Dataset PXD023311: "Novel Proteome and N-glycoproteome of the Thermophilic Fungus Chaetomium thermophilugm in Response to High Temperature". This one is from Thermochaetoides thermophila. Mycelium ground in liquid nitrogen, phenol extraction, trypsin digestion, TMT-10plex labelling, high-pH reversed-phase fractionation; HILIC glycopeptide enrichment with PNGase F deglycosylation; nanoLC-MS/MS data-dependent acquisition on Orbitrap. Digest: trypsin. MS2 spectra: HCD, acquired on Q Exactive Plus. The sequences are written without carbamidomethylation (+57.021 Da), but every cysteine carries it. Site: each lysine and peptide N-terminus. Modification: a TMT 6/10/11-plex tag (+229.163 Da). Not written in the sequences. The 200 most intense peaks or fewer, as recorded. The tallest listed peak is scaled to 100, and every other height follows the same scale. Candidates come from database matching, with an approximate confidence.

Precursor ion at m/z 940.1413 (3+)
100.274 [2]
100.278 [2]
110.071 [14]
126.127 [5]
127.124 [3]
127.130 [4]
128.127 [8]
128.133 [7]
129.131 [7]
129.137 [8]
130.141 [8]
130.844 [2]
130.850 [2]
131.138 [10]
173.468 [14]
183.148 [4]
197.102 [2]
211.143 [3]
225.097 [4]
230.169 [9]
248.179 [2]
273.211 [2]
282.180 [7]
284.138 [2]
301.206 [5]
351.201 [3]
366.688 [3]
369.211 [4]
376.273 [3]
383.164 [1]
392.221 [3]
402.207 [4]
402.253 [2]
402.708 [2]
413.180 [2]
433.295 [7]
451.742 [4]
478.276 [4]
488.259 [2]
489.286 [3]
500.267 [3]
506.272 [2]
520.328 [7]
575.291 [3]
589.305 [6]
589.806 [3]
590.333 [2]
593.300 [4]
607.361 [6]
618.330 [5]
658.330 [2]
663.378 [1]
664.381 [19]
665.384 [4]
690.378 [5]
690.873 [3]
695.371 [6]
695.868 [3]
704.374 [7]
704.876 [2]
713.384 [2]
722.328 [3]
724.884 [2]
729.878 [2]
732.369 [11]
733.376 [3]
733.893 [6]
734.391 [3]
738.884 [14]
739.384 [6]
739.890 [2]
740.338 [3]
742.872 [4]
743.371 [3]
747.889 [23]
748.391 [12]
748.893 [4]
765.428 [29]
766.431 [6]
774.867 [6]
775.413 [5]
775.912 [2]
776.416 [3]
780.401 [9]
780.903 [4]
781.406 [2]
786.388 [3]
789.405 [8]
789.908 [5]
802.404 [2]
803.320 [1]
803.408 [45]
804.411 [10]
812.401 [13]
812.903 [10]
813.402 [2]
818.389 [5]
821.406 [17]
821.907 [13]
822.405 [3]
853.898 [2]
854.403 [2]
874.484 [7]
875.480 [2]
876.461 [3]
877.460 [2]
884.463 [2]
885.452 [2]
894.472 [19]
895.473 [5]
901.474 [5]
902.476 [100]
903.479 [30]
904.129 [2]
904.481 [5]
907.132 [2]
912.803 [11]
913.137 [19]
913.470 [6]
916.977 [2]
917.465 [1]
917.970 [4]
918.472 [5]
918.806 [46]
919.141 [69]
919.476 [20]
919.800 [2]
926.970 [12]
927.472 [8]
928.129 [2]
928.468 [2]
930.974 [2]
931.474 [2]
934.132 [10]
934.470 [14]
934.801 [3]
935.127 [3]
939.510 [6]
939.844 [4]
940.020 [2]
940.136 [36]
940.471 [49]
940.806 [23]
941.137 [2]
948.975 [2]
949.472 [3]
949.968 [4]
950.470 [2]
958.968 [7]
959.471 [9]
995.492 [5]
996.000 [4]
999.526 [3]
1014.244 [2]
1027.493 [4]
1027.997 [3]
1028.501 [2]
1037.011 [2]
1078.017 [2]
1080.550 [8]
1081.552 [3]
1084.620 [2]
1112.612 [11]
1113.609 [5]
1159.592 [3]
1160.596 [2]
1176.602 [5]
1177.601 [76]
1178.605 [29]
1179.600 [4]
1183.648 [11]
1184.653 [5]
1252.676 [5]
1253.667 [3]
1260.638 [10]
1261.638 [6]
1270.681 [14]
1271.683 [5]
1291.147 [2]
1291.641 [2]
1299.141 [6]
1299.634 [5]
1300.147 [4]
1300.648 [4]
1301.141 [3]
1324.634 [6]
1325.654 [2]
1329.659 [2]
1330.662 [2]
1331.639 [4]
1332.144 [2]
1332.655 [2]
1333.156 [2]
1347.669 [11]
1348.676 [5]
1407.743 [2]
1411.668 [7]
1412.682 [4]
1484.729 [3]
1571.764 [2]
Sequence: ATSENAVPIASHSM(ox)PWETGSSGK
Match confidence: 0.99
Mods: oxidation on M14; Formula: C115[13C]8H194N30[15N]2O41S; Intensity explained: 82%; Cleavages seen: 22 of 22; Source protein: Uncharacterized protein (CTHT_0012320, G0S147); Location: 59-81; Organism: Chaetomium thermophilum; Measured neutral mass: 2817.402 Da; Stretches of unproven order: none
Fragment assignments: b7+ at 902.476 | y9+ at 1177.601 | parent-CH4SO+++ iso1 at 919.141 | parent+++ iso1 at 940.471 | parent-CH4SO+++ at 918.806 | b6+ at 803.408 | parent+++ at 940.136 | b7+ iso1 at 903.479 | y6+ at 765.428 | y9+ iso1 at 1178.605 | b13++ at 747.889 | parent+++ iso2 at 940.806 | parent-CH4SO+++ iso2 at 919.476 | y5+ at 664.381 | y7+ at 894.472 | b14++ at 821.406 | b13-H2O++ at 738.884 | imm. H at 110.071 | parent-H2O+++ iso1 at 934.470 | b11+ at 1270.681 | y14-CH4SO++ at 821.907 | b14-H2O++ at 812.401 | b13++ iso1 at 748.391 | y16-CH4SO++ at 926.970 | y11-CH4SO+ at 1347.669 | b9+ at 1112.612 | b5+ at 732.369 | b10+ at 1183.648 | y10-CH4SO+ at 1260.638 | reporter ion at 131.138 | b14-H2O++ iso1 at 812.903 | parent-H2O+++ at 934.132 | b6+ iso1 at 804.411 | cleaved tag at 230.169 | y16++ iso1 at 959.471 | reporter ion at 128.127 | y16-CH4SO++ iso1 at 927.472 | y8+ at 1080.550 | reporter ion at 129.137 | reporter ion at 130.141 | a7+ at 874.484 | y16++ at 958.968 | b12++ at 704.374 | y11+ at 1411.668 | reporter ion at 128.133 | y2+ at 433.295 | internal PIA at 282.180 | reporter ion at 129.131 | y3+ at 520.328 | y10-CH4SO+ iso1 at 1261.638 | y9++ at 589.305 | b12-H2O++ at 695.371 | y4+ at 607.361 | y12++ at 774.867 | b13-H2O++ iso1 at 739.384 | y6+ iso1 at 766.431 | y10+ at 1324.634 | b4+ at 618.330 | b9+ iso1 at 1113.609 | b11-H2O+ at 1252.676 | b7+ iso2 at 904.481 | y11-CH4SO+ iso1 at 1348.676 | y7+ iso1 at 895.473 | a6+ at 775.413 | y13++ at 818.389 | b11+ iso1 at 1271.683 | b1+ at 301.206 | reporter ion at 126.127 | b10+ iso1 at 1184.653 | y12-CH4SO++ at 742.872 | y9+ iso2 at 1179.600 | reporter ion at 127.130 | internal PIASHS at 593.300 | internal PIAS at 369.211 | y5+ iso1 at 665.384 | b17++ at 1027.493 | y16-H2O++ at 949.968 | y11+ iso1 at 1412.682 | b13++ iso2 at 748.893 | internal SH at 225.097 | internal PI-CO at 183.148 | y9-H2O+ at 1159.592 | b17++ iso1 at 1027.997 | y1+ at 376.273 | parent-H2O+++ iso2 at 934.801 | reporter ion at 127.124 | b6-NH3+ at 786.388 | y9++ iso1 at 589.806 | internal PI at 211.143 | b8+ at 999.526 | y7-H2O+ at 876.461 | y14-CH4SO++ iso1 at 822.405 | y12-CH4SO++ iso1 at 743.371 | b5+ iso1 at 733.376 | parent-H2O+++ iso3 at 935.127 | y8+ iso1 at 1081.552 | y12-CH4SO+ at 1484.729 | b12-H2O++ iso1 at 695.868 | a6+ iso1 at 776.416 | b3+ at 489.286 | b2+ at 402.253 | internal PW at 284.138 | b12++ iso1 at 704.876 | a7+ iso1 at 875.480 | b12+ at 1407.743 | y9-H2O+ iso1 at 1160.596 | a1+ at 273.211 | b7-H2O+ at 884.463 | y14++ iso1 at 854.403 | b14-H2O++ iso2 at 813.402 | y16-H2O++ iso1 at 950.470 | internal PWE at 413.180 | b13-H2O++ iso2 at 739.890 | internal SH-CO at 197.102 | b18++ at 1078.017 | y13-CH4SO+ at 1571.764 | y7-H2O+ iso1 at 877.460 | b7-NH3+ at 885.452 | b17++ iso2 at 1028.501 | internal PIASH at 506.272 | a9+ at 1084.620 | y4-NH3+ at 590.333 | parent+++ iso3 at 941.137 | y14++ at 853.898 | internal ASHS at 383.164